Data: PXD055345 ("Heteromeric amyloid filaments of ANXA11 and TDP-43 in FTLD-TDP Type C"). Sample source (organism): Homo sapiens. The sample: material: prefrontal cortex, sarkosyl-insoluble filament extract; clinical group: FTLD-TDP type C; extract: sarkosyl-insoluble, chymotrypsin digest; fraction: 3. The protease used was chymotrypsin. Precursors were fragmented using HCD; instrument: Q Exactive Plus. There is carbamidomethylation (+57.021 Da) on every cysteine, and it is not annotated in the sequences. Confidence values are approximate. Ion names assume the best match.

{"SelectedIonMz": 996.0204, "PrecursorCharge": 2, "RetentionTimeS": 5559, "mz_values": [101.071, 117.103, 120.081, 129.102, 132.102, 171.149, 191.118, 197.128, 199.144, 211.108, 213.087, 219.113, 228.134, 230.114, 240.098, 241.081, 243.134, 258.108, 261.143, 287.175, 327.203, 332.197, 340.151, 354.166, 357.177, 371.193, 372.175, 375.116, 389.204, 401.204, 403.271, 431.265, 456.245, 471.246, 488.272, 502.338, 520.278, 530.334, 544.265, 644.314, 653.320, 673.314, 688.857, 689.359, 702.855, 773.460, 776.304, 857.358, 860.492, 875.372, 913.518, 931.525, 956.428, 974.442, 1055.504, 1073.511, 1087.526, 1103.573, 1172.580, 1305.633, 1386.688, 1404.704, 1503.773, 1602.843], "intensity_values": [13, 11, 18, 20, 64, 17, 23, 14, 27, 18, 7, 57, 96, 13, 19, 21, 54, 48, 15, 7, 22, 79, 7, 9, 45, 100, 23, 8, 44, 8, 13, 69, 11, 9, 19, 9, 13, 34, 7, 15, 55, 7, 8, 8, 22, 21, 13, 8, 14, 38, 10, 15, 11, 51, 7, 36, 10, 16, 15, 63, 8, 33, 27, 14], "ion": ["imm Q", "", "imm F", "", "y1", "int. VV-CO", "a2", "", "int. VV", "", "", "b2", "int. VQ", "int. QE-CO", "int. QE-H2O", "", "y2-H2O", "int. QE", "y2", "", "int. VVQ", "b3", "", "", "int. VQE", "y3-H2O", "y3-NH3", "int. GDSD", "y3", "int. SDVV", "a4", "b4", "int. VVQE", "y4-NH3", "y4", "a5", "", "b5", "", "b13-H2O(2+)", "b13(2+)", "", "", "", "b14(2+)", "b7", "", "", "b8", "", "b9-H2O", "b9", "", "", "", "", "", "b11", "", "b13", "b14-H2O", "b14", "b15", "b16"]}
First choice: AFIVVKDSAGDSDVVVQEL - near certain
Precursor error: +0.2 ppm; Bond coverage: 14 of 18; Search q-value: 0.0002; Protein's organism: Homo sapiens; Neutral mass: 1990.026 Da; Order not shown by the fragments: A1-F2, K6-D7, G10-D11, S12-D13